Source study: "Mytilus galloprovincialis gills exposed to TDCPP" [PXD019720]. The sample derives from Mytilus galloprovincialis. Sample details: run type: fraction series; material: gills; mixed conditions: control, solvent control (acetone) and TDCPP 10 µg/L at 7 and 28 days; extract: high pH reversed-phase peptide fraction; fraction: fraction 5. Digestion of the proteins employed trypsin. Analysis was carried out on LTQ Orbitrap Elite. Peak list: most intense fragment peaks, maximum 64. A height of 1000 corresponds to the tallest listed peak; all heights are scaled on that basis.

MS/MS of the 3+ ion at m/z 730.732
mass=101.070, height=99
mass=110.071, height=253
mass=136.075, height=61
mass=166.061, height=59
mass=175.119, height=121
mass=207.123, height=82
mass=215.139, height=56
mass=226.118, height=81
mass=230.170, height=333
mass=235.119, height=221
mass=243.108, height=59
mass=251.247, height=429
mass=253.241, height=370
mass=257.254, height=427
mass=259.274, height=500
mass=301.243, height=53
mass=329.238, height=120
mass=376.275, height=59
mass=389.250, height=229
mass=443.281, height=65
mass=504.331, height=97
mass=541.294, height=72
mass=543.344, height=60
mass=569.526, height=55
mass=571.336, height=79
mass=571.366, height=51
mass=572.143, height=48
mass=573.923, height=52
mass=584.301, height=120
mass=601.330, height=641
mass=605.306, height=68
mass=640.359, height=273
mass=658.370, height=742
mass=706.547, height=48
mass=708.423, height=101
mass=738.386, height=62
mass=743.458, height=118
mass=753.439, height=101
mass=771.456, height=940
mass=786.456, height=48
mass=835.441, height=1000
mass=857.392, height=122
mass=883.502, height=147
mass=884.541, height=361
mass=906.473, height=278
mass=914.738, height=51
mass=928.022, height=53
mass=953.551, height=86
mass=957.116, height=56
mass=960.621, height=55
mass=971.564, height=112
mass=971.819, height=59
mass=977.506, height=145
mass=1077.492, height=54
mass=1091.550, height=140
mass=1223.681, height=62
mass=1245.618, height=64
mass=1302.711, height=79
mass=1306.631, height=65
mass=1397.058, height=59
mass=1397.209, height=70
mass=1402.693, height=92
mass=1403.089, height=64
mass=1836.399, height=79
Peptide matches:
1. [TMT6plex]-VNQSLLSQNAAPHPDTLR	0.99
Monoisotopic mass: 2189.1756 Da
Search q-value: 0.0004
Precursor neutral mass: 2189.174 Da
Residues whose order the peaks leave open: P14-D15, T16-L17
Peak assignments: 101.070 Q immonium | 110.071 H immonium | 175.119 y1 | 207.123 internal PH-CO | 215.139 internal TL | 230.170 cleaved tag | 235.119 internal PH | 243.108 internal NQ | 301.243 a1 | 329.238 b1 | 389.250 y3 | 443.281 b2 | 543.344 a3 | 571.336 b3 | 584.301 y5-NH3 | 601.330 y5 | 640.359 b4-H2O | 658.370 b4 | 738.386 y6 | 743.458 a5 | 753.439 b5-H2O | 771.456 b5 | 835.441 y7 | 884.541 b6 | 906.473 y8 | 953.551 b7-H2O | 971.564 b7 | 977.506 y9 | 1091.550 y10 | 1306.631 y12 | 1402.693 y13-NH3